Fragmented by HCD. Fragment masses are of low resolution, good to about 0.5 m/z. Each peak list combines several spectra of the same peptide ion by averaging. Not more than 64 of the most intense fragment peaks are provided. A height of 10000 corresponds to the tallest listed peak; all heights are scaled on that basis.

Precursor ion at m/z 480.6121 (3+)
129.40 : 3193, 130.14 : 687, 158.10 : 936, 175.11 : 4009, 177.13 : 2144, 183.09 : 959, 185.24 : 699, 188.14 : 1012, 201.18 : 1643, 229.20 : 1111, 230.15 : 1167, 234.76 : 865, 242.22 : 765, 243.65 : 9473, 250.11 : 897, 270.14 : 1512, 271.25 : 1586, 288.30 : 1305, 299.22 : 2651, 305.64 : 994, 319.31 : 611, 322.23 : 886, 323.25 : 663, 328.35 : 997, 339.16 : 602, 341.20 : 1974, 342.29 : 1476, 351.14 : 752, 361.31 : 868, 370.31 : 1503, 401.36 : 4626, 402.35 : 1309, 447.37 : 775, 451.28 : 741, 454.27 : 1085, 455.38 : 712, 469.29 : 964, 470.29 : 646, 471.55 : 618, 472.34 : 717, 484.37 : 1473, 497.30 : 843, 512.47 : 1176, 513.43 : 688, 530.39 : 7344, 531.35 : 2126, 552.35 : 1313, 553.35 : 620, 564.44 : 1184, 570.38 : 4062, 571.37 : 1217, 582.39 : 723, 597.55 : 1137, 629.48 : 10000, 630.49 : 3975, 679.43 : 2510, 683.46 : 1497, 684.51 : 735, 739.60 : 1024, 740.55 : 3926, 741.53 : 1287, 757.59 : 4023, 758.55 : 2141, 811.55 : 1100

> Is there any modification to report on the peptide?
Negative.

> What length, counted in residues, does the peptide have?
Peptide length = 13 residues.

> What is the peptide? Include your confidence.
TKDGPALQVELLR
Est. probability: 0.99

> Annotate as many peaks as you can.
- 175.11: y1
- 288.30: y2
- 401.36: y3
- 201.18: y3++
- 530.39: y4
- 629.48: y5
- 757.59: y6
- 471.55: y8++
- 230.15: b2
- 250.11: b5++
- 570.38: b6
- 683.46: b7
- 811.55: b8
- 271.25: y2-NH3
- 552.35: b6-H2O
- 531.35: y4 iso1
- 571.37: b6 iso1
- 630.49: y5 iso1
- 684.51: b7 iso1
- 758.55: y6 iso1

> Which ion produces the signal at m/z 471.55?
The peak at m/z 471.55 is the ion y8++, which here means the last 8 residues (ALQVELLR), charge 2+.

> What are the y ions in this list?
y1, y2, y3, y4, y5, y6 and y8.

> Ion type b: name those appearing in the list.
b2, b5, b6, b7 and b8.